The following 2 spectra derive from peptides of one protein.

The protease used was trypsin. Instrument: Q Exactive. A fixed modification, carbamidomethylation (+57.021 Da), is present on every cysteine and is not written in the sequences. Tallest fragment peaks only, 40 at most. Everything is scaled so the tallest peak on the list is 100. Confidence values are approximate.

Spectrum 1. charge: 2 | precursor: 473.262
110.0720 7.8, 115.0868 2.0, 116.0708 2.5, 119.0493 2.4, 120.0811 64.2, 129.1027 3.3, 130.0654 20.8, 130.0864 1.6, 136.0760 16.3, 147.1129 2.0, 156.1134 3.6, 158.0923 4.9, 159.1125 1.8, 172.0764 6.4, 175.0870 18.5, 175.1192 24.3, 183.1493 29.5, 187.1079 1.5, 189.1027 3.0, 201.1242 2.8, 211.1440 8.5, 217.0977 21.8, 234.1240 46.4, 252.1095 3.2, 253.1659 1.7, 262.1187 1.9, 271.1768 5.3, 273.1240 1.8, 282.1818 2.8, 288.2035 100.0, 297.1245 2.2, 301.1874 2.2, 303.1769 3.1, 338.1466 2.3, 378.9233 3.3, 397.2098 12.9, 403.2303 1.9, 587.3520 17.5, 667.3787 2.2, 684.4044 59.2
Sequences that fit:
- NFPIADIR: firm
Marked peaks:
m/z 120.0811: imm. F
m/z 158.0923: y1-NH3
m/z 175.1192: y1
m/z 183.1493: PI-CO internal
m/z 211.1440: PI internal
m/z 234.1240: a2
m/z 262.1187: b2
m/z 271.1768: y2-NH3
m/z 282.1818: PIA internal
m/z 288.2035: y2
m/z 397.2098: PIAD internal
m/z 403.2303: y3
m/z 587.3520: y5
m/z 667.3787: y6-NH3
m/z 684.4044: y6

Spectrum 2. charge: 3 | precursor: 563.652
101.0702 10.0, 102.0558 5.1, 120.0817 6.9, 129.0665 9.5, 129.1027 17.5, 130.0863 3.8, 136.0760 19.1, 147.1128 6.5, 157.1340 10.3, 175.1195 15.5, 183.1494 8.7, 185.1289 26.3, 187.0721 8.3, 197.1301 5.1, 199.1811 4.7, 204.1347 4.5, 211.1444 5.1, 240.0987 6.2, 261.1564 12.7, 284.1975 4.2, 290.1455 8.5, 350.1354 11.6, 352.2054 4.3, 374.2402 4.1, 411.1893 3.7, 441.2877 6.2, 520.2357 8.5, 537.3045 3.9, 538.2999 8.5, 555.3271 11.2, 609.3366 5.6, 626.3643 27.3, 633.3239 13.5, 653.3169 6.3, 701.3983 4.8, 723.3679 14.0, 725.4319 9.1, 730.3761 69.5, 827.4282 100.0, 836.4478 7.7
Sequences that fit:
- KGAALNAVQIGEYLNK: firm
Marked peaks:
m/z 101.0702: imm. Q
m/z 102.0558: imm. E
m/z 129.1027: y1-H2O
m/z 130.0863: y1-NH3
m/z 136.0760: imm. Y
m/z 147.1128: y1
m/z 261.1564: y2
m/z 350.1354: GEY internal
m/z 374.2402: y3
m/z 441.2877: b5
m/z 537.3045: y4
m/z 538.2999: b6-NH3
m/z 555.3271: b6
m/z 609.3366: b7-NH3
m/z 626.3643: b7
m/z 723.3679: y6
m/z 725.4319: b8
m/z 836.4478: y7
Likely also present: IAIPPLTEDR, 2+, precursor 562.82. Ions: y1 175.1195, b2 185.1289, y2 290.1455, y4 520.2357, y5 633.3239, y6 730.3761, y7 827.4282

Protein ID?
Aspartate-semialdehyde dehydrogenase (asd, A0AAE6M775, Treponema phagedenis).

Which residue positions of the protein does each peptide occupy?
NFPIADIR (25-32), KGAALNAVQIGEYLNK (306-321).

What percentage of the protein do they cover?
A total of 24 of 324 residues (7%).